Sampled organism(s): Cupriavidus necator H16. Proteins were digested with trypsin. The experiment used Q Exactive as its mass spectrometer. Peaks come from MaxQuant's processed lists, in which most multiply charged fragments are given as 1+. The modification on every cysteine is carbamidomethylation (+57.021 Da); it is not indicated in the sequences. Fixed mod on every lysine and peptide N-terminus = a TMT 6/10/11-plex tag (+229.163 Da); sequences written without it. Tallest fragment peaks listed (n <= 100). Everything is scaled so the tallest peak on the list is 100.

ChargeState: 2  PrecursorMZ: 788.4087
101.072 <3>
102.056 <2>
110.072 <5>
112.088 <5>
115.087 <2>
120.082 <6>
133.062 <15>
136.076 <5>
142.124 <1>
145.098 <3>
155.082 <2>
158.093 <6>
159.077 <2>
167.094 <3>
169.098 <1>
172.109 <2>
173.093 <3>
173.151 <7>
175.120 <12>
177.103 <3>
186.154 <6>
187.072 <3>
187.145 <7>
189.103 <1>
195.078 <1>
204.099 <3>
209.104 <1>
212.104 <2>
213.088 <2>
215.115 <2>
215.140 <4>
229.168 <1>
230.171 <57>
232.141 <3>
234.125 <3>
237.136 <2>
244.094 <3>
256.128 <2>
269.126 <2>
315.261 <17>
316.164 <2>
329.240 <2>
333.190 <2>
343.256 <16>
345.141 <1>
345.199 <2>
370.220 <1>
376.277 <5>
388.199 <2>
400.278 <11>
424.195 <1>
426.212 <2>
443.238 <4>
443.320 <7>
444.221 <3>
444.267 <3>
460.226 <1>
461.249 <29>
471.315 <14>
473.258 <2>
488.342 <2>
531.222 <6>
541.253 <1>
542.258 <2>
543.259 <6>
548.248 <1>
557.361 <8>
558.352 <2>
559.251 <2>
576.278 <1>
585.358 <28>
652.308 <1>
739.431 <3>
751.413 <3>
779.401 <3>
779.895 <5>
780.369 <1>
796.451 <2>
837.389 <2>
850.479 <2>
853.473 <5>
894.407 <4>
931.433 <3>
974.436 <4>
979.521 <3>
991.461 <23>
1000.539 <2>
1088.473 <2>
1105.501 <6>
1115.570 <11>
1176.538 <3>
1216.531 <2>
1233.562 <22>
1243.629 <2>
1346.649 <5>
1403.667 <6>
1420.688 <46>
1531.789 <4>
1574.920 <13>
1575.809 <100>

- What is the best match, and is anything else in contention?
  IGANPGGGFDQTGR (99%)

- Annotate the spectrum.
  * 101.072 = Q immonium
* 112.088 = R-NH3 immonium
* 120.082 = F immonium
* 155.082 = internal PG
* 158.093 = y1-NH3
* 159.077 = internal TG
* 175.120 = y1
* 212.104 = internal NP
* 215.115 = y2-NH3
* 230.171 = cleaved tag
* 232.141 = y2
* 244.094 = internal DQ
* 269.126 = internal NPG
* 315.261 = a1
* 316.164 = y3-NH3
* 333.190 = y3
* 343.256 = b1
* 345.141 = internal DQT
* 400.278 = b2
* 443.238 = y4-H2O
* 443.320 = a3
* 444.221 = y4-NH3
* 461.249 = y4
* 471.315 = b3
* 531.222 = internal PGGGFD
* 557.361 = a4
* 559.251 = y5-NH3
* 576.278 = y5
* 585.358 = b4
* 739.431 = b6
* 779.401 = parent-H2O^2+
* 779.895 = parent-NH3^2+
* 780.369 = y7
* 796.451 = b7
* 837.389 = y8
* 853.473 = b8
* 894.407 = y9
* 974.436 = y10-NH3
* 991.461 = y10
* 1000.539 = b9
* 1088.473 = y11-NH3
* 1105.501 = y11
* 1115.570 = b10
* 1176.538 = y12
* 1216.531 = y13-NH3
* 1233.562 = y13
* 1243.629 = b11
* 1575.809 = parent

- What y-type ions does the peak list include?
  y1, y2, y3, y4, y5, y7, y8, y9, y10, y11, y12 and y13.

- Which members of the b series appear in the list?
  b1, b2, b3, b4, b6, b7, b8, b9, b10 and b11.